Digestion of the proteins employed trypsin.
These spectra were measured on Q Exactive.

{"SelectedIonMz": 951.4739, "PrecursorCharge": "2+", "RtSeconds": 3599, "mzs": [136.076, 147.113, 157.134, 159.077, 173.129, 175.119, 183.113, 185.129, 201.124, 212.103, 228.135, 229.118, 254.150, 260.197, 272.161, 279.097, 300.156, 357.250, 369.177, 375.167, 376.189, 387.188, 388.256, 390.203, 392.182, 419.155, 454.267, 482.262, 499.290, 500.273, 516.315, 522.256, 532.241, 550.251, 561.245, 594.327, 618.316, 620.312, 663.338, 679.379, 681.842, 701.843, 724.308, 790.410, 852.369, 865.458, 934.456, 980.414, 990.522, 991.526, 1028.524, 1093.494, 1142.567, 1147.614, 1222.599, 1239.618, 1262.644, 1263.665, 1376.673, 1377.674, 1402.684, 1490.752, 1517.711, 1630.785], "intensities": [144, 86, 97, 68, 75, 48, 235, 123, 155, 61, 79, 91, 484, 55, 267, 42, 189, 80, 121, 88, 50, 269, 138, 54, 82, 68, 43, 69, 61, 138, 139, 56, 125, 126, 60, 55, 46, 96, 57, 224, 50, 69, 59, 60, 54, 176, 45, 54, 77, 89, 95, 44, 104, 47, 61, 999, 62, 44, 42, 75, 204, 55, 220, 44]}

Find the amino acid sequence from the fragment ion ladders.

Converting the precursor at m/z 951.4739 (2+) to neutral mass gives 1900.933 Da.

For the y series, read from the C-terminus and start from water plus a proton (19.018):
y1 147.113: +128.095 = K
y2 260.197: +113.084 = L/I
y(n) 388.256: +128.059 = a gap (could be Q, or A + G, in either order)
y(n) 516.315: +128.059 = Q
y(n) 679.379: +163.064 = Y
y(n) 865.458: +186.079 = W
y(n) 1028.524: +163.066 = Y
y(n) 1142.567: +114.043 = N
y(n) 1239.618: +97.051 = P
y(n) 1402.684: +163.066 = Y
y(n) 1517.711: +115.027 = D
y(n) 1630.785: +113.074 = L/I
Spacing between the final y ion and MH+: 271.16 = a gap, not read here

b fragments, read from the N-terminus, starting with one proton (1.007):
b2 201.124: +200.117 = a gap (could be L/I + S, or T + V, in either order)
b3 272.161: +71.037 = A
b5 500.273: +228.112 = a gap (could be D + L/I, or E + V, or M + P, in either order)
b6 663.338: +163.065 = Y

These singly charged ions give only part of the sequence: [200.117 Da]ALDYPNYWYQ[128.059 Da]LK. Any L could be I.

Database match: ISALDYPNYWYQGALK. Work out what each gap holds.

IS weighs 200.116, for the gap of 200.117.
GA weighs 128.059, for the gap of 128.059.
Peptide mass: 1900.936 Da (calculated).

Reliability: very strong
Peak identities: 1239.618 is y10 | 254.150 is b3-H2O | 387.188 is SALD internal | 272.161 is b3 | 183.113 is b2-H2O | 679.379 is y6 | 1517.711 is y12 | 1402.684 is y11 | 300.156 is ALD internal | 865.458 is y7 | 201.124 is b2 | 136.076 is imm(Y) | 516.315 is y5 | 388.256 is y4 | 500.273 is b5 | 185.129 is AL internal | 1142.567 is y9 | 157.134 is AL-CO internal | 620.312 is y10++ | 1028.524 is y8 | 229.118 is LD internal | 375.167 is YPN internal | 147.113 is y1 | 392.182 is LDY internal | 173.129 is a2 | 701.843 is y11++ | 482.262 is b5-H2O | 159.077 is SA internal | 1222.599 is y10-NH3 | 212.103 is PN internal | 499.290 is y5-NH3 | 561.245 is PNYW internal | 724.308 is PNYWY internal | 663.338 is b6 | 260.197 is y2 | 852.369 is PNYWYQ internal | 1630.785 is y13 | 279.097 is DY internal